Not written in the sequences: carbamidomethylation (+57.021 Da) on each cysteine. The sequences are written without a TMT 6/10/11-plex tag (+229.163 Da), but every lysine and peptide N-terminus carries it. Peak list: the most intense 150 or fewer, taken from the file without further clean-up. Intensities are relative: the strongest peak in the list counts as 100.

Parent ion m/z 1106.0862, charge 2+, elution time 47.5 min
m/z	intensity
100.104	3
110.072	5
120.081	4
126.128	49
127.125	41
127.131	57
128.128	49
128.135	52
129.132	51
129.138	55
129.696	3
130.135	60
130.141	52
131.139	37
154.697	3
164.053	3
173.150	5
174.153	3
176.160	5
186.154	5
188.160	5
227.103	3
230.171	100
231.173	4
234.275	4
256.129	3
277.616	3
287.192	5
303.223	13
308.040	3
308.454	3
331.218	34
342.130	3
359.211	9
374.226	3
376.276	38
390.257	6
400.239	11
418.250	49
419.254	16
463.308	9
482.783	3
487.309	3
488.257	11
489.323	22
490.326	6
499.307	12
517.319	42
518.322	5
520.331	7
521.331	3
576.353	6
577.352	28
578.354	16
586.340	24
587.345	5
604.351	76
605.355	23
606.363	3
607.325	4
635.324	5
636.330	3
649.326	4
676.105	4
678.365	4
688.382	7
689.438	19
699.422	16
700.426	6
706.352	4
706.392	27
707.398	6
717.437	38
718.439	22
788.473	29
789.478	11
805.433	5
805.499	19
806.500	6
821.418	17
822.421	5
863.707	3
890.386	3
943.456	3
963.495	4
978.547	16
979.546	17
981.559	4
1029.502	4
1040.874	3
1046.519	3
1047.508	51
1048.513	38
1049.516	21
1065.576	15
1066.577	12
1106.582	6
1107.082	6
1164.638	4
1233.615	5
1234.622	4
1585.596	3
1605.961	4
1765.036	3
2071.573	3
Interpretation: TSVSLAW(+3.99)SVPEDEGGSK (0.90)
PTMs: oxidation to kynurenine on W7
Calculated mass: 2210.1472 Da
Precursor mass error: +4.8 ppm
Share of listed intensity explained: 88%
Bond coverage: 15 of 16
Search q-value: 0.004
Organism: Mus musculus
Order not fixed by the main ion series: P10-E11
Peaks accounted for: 376.276 is y1, 463.308 is y2, 520.331 is y3, 577.352 is y4, 706.392 is y5, 821.418 is y6, 1047.508 is y8, 1233.615 is y10, 331.218 is b1, 418.250 is b2, 517.319 is b3, 604.351 is b4, 717.437 is b5, 788.473 is b6, 978.547 is b7, 1065.576 is b8, 1164.638 is b9, 688.382 is y5-H2O, 1029.502 is y8-H2O, 400.239 is b2-H2O, 499.307 is b3-H2O, 586.340 is b4-H2O, 699.422 is b5-H2O, 303.223 is a1, 390.257 is a2, 489.323 is a3, 576.353 is a4, 689.438 is a5, 227.103 is PE internal, 342.130 is PED internal, 230.171 is tag ion, 126.128 is reporter ion, 127.125 is reporter ion, 127.131 is reporter ion, 128.128 is reporter ion, 128.135 is reporter ion, 129.132 is reporter ion, 129.138 is reporter ion, 130.135 is reporter ion, 130.141 is reporter ion, 131.139 is reporter ion, 231.173 is tag ion M+1, 419.254 is b2 M+1, 490.326 is a3 M+1, 518.322 is b3 M+1, 521.331 is y3 M+1, 578.354 is y4 M+1, 587.345 is b4-H2O M+1, 605.355 is b4 M+1, 606.363 is b4 M+2, 700.426 is b5-H2O M+1, 707.398 is y5 M+1, 718.439 is b5 M+1, 789.478 is b6 M+1, 822.421 is y6 M+1, 979.546 is b7 M+1, 1048.513 is y8 M+1, 1049.516 is y8 M+2, 1066.577 is b8 M+1, 1234.622 is y10 M+1

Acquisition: The sample was taken from Mus musculus. Sample conditions: strain: C57BL/6 background; material: tibialis anterior muscle; health: mixed: healthy and Duchenne muscular dystrophy models; time: 80 weeks of age; multiplexed genotypes: wild type, mdx, mdx52 (3 mice each); fraction: IEF fraction 31. The sample was digested using trypsin. Recorded with HCD fragmentation (instrument: Q Exactive).